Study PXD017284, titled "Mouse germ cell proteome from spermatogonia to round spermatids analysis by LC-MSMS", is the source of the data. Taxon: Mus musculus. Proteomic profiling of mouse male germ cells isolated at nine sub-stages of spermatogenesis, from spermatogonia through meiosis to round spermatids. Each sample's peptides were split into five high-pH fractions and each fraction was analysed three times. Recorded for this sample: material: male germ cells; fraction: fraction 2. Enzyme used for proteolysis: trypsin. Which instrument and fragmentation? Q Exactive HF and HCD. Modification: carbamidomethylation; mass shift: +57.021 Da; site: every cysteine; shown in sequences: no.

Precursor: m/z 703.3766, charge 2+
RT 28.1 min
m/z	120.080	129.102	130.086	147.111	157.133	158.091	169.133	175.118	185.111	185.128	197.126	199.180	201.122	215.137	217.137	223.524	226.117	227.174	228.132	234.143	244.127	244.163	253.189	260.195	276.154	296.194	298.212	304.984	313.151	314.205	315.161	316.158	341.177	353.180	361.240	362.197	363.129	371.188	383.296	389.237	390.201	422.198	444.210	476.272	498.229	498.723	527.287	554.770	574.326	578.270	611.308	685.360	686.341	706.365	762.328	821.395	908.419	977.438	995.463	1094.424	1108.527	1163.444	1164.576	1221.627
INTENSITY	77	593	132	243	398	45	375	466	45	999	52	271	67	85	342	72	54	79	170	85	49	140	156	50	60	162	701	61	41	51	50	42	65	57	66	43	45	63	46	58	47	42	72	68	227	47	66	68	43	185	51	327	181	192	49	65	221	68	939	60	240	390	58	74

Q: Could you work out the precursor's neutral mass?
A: Take the m/z, subtract 1.00728, multiply what remains by 2, and you get 1404.739 Da.

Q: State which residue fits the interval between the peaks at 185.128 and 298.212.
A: The gap is 113.084, which matches leucine or isoleucine (L/I), residue mass 113.084.

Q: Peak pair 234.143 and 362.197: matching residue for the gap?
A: gap=128.054; residue=glutamine (Q); residue mass=128.059

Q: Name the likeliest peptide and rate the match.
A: LALISSDKSEQSK (firm)

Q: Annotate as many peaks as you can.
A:
147.11: y_1
234.14: y_2
362.20: y_3
578.27: y_5
706.37: y_6
821.40: y_7
908.42: y_8
995.46: y_9
498.23: y_9++
1108.53: y_10
554.77: y_10++
1221.63: y_11
611.31: y_11++
185.13: b_2
298.21: b_3
129.10: y_1-H2O
130.09: y_1-NH3
977.44: y_9-H2O
157.13: a_2
199.18: internal LI-CO
201.12: internal IS
227.17: internal LI
244.13: internal DK
296.19: internal LIS-H2O
314.21: internal LIS

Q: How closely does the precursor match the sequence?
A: The computed m/z is 703.3803; the error is therefore -5.2 ppm.

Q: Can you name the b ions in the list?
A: b2 and b3.

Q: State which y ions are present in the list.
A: y1, y2, y3, y5, y6, y7, y8, y9, y10 and y11.

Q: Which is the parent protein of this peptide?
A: Kinetochore-associated protein 1 (Kntc1, Q8C3Y4), residues 439 to 451.